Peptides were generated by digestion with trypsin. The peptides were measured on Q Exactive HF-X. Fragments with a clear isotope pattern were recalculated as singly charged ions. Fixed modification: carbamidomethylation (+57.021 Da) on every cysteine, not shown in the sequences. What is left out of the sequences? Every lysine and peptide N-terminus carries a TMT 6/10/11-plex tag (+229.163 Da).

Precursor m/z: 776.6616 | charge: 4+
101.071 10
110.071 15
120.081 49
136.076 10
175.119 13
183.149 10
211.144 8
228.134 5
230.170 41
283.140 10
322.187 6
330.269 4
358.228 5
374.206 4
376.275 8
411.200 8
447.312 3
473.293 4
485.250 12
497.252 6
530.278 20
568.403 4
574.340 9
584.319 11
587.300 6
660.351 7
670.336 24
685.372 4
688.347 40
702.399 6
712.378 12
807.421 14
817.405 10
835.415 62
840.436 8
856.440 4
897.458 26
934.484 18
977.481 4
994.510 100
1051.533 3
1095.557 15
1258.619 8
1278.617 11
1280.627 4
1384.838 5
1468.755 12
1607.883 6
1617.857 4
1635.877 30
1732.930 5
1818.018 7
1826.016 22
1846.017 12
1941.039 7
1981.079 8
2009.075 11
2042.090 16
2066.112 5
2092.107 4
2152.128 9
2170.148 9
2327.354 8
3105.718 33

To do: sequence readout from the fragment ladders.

The precursor has m/z 776.6616 and charge 4+, which gives a neutral mass of 3102.617 Da.

y series, read from the C-terminus, starting from water plus a proton (19.018):
y1 175.119: +156.101 = R
y2 322.187: +147.068 = F
y3 485.250: +163.063 = Y
y4 584.319: +99.069 = V
y5 712.378: +128.059 = Q
y6 840.436: +128.058 = Q
y7 897.458: +57.022 = G
y8 994.510: +97.052 = P
y9 1095.557: +101.047 = T
y10 1258.619: +163.062 = Y
y12 1468.755: +210.136 = possibly L/I + P (order not shown)
y13 1826.016: +357.261 = K(+229.16)
y14 1941.039: +115.023 = D
y15 2042.090: +101.051 = T
y16 2170.148: +128.058 = Q
From the last y ion to the whole peptide (MH+): 933.48 = a stretch that the mass alone does not identify

The b ladder begins at 1.007 (a proton) and is read from the N-terminus:
b1 358.228: +357.221 = Q with the terminal +229.16
b3 530.278: +172.050 = possibly D + G (order not shown)
b4 587.300: +57.022 = G
b5 688.347: +101.047 = T
b6 835.415: +147.068 = F
b7 934.484: +99.069 = V
b 1278.617: +344.133 = a stretch that the mass alone does not identify
b 1635.877: +357.260 = K(+229.16)
b 1732.930: +97.053 = P
b 1846.017: +113.087 = L/I
b 2009.075: +163.058 = Y

Combined: Q{172.050}GTFVQTDKPLYTPGQQVYFR. These steps give only the mass of each gap. Mass does not tell L from I, so L stands for either.

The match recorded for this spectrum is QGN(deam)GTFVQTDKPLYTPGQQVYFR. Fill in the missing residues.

- GN(deam): calculated 172.048, observed 172.050
Total: 3102.618 Da calculated, 3102.617 Da from the precursor.

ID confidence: very strong, 98%
Assigned peaks: {"imm(Q)": 101.071, "imm(F)": 120.081, "imm(Y)": 136.076, "y1": 175.119, "internal-PL-CO": 183.149, "internal-PL": 211.144, "internal-VQ": 228.134, "cleaved tag": 230.170, "internal-PGQ": 283.140, "y2": 322.187, "b1": 358.228, "internal-PLY": 374.206, "internal-PGQQ": 411.200, "internal-DK": 473.293, "y3": 485.250, "b3": 530.278, "internal-KPL": 568.403, "internal-TDK": 574.340, "y4": 584.319, "b4": 587.300, "a5": 660.351, "b5-H2O": 670.336, "b5": 688.347, "internal-QTDK": 702.399, "y5": 712.378, "a6": 807.421, "b6-H2O": 817.405, "b6": 835.415, "y6": 840.436, "y7": 897.458, "b7": 934.484, "y8-NH3": 977.481, "y8": 994.510, "y9": 1095.557, "y10": 1258.619, "b10": 1278.617, "y12": 1468.755, "a11": 1607.883, "b11-H2O": 1617.857, "b11": 1635.877, "b12": 1732.930, "a13": 1818.018, "y13": 1826.016, "b13": 1846.017, "y14": 1941.039, "a14": 1981.079, "b14": 2009.075, "y15": 2042.090, "b15-H2O": 2092.107, "y16-H2O": 2152.128, "y16": 2170.148}